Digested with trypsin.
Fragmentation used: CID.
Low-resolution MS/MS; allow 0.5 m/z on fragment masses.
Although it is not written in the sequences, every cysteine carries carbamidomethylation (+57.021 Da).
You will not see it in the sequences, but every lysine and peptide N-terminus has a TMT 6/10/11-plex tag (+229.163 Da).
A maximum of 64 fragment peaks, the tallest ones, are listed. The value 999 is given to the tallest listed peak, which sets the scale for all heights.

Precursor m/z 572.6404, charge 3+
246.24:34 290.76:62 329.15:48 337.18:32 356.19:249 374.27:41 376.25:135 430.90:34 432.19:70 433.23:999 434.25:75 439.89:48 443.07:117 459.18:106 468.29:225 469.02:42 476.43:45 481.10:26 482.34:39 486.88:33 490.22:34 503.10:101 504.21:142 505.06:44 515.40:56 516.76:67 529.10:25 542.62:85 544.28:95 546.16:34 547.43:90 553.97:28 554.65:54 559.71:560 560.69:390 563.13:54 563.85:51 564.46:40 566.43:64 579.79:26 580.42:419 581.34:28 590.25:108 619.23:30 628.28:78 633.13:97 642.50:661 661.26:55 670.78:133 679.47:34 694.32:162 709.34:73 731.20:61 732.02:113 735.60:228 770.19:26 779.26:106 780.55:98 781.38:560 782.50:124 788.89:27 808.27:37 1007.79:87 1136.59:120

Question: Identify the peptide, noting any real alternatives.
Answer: VFAM(ox)SPEEFGK
Match confidence: confident
Could also be: none close

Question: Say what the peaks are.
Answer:
376.25	y1
433.23	y2
580.42	y3
290.76	y3^2
709.34	y4
468.29	y6^2
329.15	b1
476.43	b2
547.43	b3
781.38	b5
439.89	b6^2
504.21	b7^2
1136.59	b8
642.50	b9^2
670.78	b10^2
559.71	b8-H2O^2
694.32	b4 or y10^2
434.25	y2 iso1
581.34	y3 iso1
782.50	b5 iso1

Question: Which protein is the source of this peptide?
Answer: Dematin (DMTN, Q08495, Homo sapiens), residues 379 to 389; number of other genes with the same peptide: 1.

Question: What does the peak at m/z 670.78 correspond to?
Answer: The peak at m/z 670.78 is the ion b10^2, which here means the first 10 residues (VFAMSPEEFG), charge 2+.